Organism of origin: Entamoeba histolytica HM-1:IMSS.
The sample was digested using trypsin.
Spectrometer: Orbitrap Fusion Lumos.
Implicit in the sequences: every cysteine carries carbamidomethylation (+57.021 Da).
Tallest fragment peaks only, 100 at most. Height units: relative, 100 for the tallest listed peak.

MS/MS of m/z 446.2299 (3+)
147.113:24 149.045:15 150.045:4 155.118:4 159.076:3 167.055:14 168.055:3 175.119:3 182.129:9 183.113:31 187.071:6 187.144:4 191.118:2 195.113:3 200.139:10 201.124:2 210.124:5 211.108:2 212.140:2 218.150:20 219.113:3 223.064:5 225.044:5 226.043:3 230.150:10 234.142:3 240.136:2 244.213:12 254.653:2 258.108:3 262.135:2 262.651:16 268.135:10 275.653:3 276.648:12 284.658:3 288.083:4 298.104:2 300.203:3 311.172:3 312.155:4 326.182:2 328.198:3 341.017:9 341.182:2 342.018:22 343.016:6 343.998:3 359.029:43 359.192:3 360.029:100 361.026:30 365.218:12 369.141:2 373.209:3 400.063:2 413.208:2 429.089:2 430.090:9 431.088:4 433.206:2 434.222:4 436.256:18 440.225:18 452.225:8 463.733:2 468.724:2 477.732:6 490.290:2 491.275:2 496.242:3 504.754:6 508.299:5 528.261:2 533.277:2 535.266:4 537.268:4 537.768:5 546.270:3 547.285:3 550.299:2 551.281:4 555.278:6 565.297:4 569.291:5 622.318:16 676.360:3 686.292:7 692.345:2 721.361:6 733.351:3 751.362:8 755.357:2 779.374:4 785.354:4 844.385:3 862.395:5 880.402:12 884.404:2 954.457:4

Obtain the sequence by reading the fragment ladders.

The precursor at m/z 446.2299 with charge 3+ has a neutral mass of 1335.668 Da.

y ladder (C-terminus first), start = water + proton (19.018):
y1 147.113: +128.095 = K
y2 218.150: +71.037 = A
y3 365.218: +147.068 = F
y4 436.256: +71.038 = A
y5 565.297: +129.041 = E
y6 622.318: +57.021 = G
y7 751.362: +129.044 = E
y8 880.402: +129.040 = E
Remaining mass between the last y ion and MH+: 456.27 = residues not identified by this step

Sequence with mass gaps: [gap 456.27]EEGEAFAK.

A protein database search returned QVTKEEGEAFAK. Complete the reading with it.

QVTK weighs 456.270, for the gap of 456.27.
Total: 1335.667 Da calculated, 1335.668 Da from the precursor.

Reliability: 99%
Fragment matches:
- y1, 147.113
- y2, 218.150
- y3, 365.218
- y3(2+), 183.113
- y4, 436.256
- y5, 565.297
- y6, 622.318
- y7, 751.362
- y8, 880.402
- y9(2+), 504.754
- y10(2+), 555.278
- y2-NH3, 201.124
- y5-H2O, 547.285
- y7-H2O, 733.351
- y8-H2O, 862.395
- y9-NH3(2+), 496.242
- y10-H2O(2+), 546.270
- b2-H2O, 210.124
- b2-NH3, 211.108
- b3-H2O, 311.172
- b3-NH3, 312.155
- b5-NH3, 569.291
- b5-H2O(2+), 284.658
- b7-NH3, 755.357
- b8-NH3, 884.404
- b9-H2O, 954.457
- b9-H2O(2+), 477.732
- a2, 200.139
- parent-H2O(3+), 440.225
- internal GEA, 258.108
- internal TKE-H2O, 341.182
- internal TKE, 359.192